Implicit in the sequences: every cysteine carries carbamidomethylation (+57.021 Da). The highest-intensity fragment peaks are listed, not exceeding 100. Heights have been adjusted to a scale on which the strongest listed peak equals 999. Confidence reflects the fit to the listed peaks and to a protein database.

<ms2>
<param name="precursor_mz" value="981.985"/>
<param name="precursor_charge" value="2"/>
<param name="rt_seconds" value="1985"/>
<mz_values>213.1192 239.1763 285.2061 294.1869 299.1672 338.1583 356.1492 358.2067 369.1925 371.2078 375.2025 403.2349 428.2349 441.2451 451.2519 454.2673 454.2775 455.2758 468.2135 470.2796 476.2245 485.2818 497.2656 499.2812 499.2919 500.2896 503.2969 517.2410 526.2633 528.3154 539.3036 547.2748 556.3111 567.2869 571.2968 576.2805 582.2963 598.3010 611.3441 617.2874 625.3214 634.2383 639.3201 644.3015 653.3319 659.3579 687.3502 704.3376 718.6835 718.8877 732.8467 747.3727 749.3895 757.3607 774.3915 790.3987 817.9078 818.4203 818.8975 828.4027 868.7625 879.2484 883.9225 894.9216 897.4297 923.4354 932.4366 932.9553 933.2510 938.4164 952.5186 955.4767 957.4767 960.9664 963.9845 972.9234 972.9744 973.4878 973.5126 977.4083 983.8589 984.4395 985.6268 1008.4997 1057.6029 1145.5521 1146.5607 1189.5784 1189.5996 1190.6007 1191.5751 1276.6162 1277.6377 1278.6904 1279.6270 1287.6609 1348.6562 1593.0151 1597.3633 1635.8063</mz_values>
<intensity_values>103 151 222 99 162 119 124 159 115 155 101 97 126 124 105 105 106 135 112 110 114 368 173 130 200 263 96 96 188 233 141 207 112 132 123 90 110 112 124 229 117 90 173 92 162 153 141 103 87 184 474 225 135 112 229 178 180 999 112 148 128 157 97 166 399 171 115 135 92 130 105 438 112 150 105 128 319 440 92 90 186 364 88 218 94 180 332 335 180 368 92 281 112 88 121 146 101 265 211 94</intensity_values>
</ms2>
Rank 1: VASAGLGMSPHHAMQIAER
Conf.: confident
Mods: none; Matched intensity: 33%; Order not shown by the fragments: A2-A4, G5-L6, P10-H11, M14-I16, A17-E18
Annotation: {"y3 +AER": 375.2025, "y6 +MQI": 747.3727, "y7 +A": 818.4203, "y8 +H": 955.4767, "y10 +PH": 1189.5996, "y11 +S": 1276.6162, "y12++ +M": 704.3376, "y13++ +G": 732.8467, "y15++ +GL": 817.9078, "y18++ +ASA": 932.4366, "b6": 499.2919, "b7 +G": 556.3111, "b8 +M": 687.3502, "b9 +S": 774.3915, "b11 +PH": 1008.4997, "b12 +H": 1145.5521, "b18++": 894.9216, "y4-H2O": 470.2796, "y18-H2O++": 923.4354, "a7": 528.3154, "a8": 659.3579, "precursor-H2O++": 972.9744, "precursor-NH3++": 973.4878}

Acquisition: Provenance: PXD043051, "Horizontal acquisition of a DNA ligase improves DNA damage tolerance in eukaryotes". Taxonomy: Adineta vaga. The sample was digested using trypsin. Mass spectrometer: timsTOF Pro.